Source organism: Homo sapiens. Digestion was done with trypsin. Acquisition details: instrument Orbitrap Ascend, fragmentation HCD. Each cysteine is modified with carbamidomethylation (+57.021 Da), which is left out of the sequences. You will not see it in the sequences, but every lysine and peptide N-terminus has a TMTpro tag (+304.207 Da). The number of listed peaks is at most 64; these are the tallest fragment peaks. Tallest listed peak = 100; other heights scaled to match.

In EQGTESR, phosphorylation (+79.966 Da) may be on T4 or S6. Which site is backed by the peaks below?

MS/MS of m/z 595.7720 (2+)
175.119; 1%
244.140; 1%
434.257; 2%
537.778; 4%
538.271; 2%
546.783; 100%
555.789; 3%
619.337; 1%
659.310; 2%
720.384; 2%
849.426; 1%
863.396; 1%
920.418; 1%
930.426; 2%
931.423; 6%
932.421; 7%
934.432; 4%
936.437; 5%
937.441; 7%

The modification lies on S6, hence EQGTES(+79.97)R. The ion evidence from b4 at 720.384 and b5 at 849.426 matches a modified S6 and not a modification on T4.

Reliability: very strong
Explained peaks: 175.119 -> y1, 434.257 -> b1, 619.337 -> b3, 720.384 -> b4, 849.426 -> b5, 244.140 -> y2-H3PO4, 659.310 -> y6-H3PO4, 546.783 -> p-H3PO4(2+)